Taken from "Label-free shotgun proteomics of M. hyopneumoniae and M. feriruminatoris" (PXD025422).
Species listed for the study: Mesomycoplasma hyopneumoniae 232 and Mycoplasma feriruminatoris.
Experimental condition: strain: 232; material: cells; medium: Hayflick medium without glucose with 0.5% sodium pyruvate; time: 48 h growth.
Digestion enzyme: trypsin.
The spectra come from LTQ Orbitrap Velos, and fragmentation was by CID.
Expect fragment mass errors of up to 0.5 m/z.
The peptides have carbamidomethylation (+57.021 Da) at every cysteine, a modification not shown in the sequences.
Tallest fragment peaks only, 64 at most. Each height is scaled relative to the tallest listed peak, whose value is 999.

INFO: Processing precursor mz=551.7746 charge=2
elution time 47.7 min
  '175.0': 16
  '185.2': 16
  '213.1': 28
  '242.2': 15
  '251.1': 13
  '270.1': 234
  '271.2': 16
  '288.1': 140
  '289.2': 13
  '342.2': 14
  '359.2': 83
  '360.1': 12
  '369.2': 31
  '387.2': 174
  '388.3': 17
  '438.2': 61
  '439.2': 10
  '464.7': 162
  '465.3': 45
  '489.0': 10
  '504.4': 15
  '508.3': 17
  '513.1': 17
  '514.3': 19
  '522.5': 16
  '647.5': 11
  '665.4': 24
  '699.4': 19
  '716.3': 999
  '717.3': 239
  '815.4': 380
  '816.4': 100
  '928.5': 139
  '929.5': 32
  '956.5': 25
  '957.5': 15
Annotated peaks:
mz,ion
716.3,y(5)
815.4,y(6)
717.3,y(5) isotope
270.1,b(3)-18
387.2,b(4)
464.7,y(7)^2+
288.1,b(3)
928.5,y(7)
816.4,y(6) isotope
438.2,y(3)
929.5,y(7) isotope
369.2,b(4)-18
956.5,b(8)
665.4,b(6)
388.3,b(4) isotope
957.5,b(8) isotope
439.2,y(3) isotope
Best match: SSLVYDYQK
Confidence: 99%
Modifications: none | Chemical formula: C50H75N11O17 | Theoretical neutral mass: 1101.5342 Da | Bond coverage: 5 of 8 | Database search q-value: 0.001 | From protein: P110 membrane protein (p110, Q600G1) | Protein positions: 1125-1133 | Measured neutral mass: 1101.535 Da